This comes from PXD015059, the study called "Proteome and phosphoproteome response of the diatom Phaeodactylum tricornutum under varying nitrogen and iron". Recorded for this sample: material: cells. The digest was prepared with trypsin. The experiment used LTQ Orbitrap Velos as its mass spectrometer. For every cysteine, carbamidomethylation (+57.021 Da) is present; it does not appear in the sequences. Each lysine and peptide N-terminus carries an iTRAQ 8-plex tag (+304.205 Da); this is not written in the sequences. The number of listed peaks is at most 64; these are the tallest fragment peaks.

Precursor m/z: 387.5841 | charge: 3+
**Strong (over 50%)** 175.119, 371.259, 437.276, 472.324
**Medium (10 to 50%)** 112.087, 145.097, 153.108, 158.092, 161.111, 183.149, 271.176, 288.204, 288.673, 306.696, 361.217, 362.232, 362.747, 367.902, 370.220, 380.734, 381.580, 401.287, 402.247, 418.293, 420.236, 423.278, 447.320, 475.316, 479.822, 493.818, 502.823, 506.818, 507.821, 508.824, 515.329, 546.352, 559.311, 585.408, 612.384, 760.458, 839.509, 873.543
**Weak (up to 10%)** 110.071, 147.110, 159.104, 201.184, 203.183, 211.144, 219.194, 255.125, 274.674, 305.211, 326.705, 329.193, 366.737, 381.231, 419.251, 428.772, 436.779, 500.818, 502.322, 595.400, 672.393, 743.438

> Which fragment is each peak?
175.119: y1 +R | 288.204: y2 +L | 401.287: y3 +L | 472.324: y4 +A | 585.408: y5 +L | 371.259: y6++ +R | 420.236: b1 +D | 288.673: b2++ +R | 760.458: b4 +LA | 380.734: b4++ | 873.543: b5 +L | 437.276: b5++ | 493.818: b6++ +L | 158.092: y1-NH3 | 271.176: y2-NH3 | 362.747: y6-NH3++ | 559.311: b2-NH3 | 672.393: b3-NH3 | 743.438: b4-NH3 | 381.580: precursor-H2O+++ | 112.087: immonium R-NH3 | 305.211: tag ion

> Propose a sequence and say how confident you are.
DRLALLR, confident

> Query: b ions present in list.
b1, b2, b4, b5 and b6.